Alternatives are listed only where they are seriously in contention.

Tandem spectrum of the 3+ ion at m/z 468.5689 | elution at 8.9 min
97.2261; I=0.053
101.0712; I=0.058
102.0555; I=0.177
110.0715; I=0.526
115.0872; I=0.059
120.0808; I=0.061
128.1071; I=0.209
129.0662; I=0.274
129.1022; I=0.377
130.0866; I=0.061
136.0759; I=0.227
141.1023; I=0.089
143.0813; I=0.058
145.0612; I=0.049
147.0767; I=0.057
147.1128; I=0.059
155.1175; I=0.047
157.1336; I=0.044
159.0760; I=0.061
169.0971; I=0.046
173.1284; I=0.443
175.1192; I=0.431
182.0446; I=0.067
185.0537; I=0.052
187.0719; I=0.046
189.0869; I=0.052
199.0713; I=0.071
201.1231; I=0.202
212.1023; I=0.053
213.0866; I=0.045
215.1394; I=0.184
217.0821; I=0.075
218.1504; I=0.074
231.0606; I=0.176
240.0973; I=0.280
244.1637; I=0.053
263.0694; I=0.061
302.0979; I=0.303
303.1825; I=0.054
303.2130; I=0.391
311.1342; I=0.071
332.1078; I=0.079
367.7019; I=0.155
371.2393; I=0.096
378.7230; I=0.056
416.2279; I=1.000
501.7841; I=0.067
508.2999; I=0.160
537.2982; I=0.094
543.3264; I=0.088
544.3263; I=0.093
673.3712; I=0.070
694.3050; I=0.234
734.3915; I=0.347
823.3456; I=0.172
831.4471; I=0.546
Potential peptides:
#1 VTDDAAPPEHPVR, confident
Molecular formula: C60H94N18O21
Theoretical neutral mass: 1402.6841 Da
Backbone bonds with an ion: 6 of 12
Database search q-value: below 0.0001
Protein: Aspartate kinase/homoserine dehydrogenase (MXAN_2278, Q1DA24)
Protein's organism: Myxococcus xanthus
Order not shown by the fragments: V1-T2, D3-A6, P8-E9, P11-V12
Peak assignments: imm. E 102.0555; imm. H 110.0715; AA-CO internal 115.0872; AP-CO internal 141.1023; AA internal 143.0813; DA-CO internal 159.0760; AP internal 169.0971; a2 173.1284; y1 175.1192; DA internal 187.0719; TD-CO internal 189.0869; TD-H2O internal 199.0713; b2 201.1231; TD internal 217.0821; DD internal 231.0606; DDA internal 302.0979; TDD internal 332.1078; y6++ 367.7019; y3 371.2393; y7++ 416.2279; y4 508.2999; y6 734.3915; y7 831.4471

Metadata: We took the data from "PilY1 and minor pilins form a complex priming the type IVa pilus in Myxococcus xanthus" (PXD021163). The sample under study is from Myxococcus xanthus DK 1622. The proteins had been digested by trypsin. The peptides were measured on Q Exactive.